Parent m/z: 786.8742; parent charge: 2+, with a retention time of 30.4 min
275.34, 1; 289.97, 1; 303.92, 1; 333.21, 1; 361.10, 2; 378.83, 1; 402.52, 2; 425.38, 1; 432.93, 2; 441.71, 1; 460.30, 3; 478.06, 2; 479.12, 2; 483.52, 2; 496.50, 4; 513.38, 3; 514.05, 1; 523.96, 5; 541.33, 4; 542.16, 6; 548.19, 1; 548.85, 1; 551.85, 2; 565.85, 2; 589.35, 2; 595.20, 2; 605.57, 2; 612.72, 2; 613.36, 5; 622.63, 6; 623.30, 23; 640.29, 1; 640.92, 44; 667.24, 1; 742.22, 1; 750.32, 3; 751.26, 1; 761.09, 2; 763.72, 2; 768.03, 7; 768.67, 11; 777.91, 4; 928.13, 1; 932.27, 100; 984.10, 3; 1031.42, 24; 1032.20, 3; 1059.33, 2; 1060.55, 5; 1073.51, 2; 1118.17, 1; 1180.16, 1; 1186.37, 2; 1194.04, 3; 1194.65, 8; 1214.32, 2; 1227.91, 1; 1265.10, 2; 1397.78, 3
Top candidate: YGSAYVPMDETLAR (prob. 90%)
Error: +3.1 ppm; Explained intensity: 67%; Cleavages seen: 4 of 13; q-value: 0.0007; Organism: Trichococcus patagoniensis; Precursor neutral mass: 1571.734 Da; Order not fixed by the main ion series: Y1-A4, P7-E10, T11-R14
Matched peaks:
ion	m/z
y4	460.30
y8	932.27
y9 +V	1031.42
y10 +Y	1194.65
b5	542.16
b6 +V	640.92
b5-18	523.96
b6-18	623.30
a6	613.36
a11	1186.37
parent-18^2+	777.91

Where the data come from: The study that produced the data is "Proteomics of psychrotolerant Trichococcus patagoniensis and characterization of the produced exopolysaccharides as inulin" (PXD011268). The biological material was derived from Trichococcus patagoniensis. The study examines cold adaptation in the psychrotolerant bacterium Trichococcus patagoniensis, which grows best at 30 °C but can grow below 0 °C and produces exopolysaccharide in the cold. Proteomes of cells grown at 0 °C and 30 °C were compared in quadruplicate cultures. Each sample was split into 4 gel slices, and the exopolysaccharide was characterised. Peptides were generated by digestion with trypsin. Measured on LTQ Orbitrap (CID). Fragment m/z values are accurate only to about 0.5.